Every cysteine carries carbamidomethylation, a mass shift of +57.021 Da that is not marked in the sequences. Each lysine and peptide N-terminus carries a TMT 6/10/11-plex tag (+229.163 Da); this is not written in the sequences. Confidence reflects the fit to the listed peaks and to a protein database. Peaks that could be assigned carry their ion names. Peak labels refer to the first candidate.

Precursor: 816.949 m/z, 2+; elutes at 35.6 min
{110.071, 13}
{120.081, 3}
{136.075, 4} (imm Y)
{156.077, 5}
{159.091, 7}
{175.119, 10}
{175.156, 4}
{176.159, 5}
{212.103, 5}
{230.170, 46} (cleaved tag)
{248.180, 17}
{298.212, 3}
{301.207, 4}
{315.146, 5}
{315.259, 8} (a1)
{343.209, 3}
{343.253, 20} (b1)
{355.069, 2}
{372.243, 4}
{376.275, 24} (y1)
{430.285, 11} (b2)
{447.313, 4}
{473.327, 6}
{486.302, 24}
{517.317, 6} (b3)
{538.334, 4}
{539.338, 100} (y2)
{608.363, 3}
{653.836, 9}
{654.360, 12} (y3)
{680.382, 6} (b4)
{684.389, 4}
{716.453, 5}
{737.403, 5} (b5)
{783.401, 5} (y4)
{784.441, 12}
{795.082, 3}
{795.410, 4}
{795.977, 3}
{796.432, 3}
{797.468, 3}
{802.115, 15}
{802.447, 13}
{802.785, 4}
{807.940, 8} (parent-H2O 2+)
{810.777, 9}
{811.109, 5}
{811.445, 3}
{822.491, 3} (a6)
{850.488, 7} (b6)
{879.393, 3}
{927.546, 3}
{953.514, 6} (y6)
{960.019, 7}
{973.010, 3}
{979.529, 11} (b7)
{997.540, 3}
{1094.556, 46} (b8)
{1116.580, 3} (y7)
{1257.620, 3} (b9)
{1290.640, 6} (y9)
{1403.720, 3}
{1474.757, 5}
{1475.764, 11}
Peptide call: LSSYGIEN(deam)YK
Est. probability: 0.99
PTMs: deamidation on N8
Elemental formula: C69[13C]8H119N13[15N]2O23
Monoisotopic mass: 1631.8812 Da
Intensity explained: 56%
Backbone bonds with an ion: 9 of 9
Observed mass: 1631.883 Da
Stretches of unproven order: none

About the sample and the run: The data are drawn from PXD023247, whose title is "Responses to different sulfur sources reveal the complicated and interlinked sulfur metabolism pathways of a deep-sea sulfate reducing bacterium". Origin (species): Oceanidesulfovibrio marinus. Recorded for this sample: run type: fraction series; strain: CS1; material: cells. enzyme=trypsin. Acquisition details: instrument Q Exactive Plus, fragmentation HCD.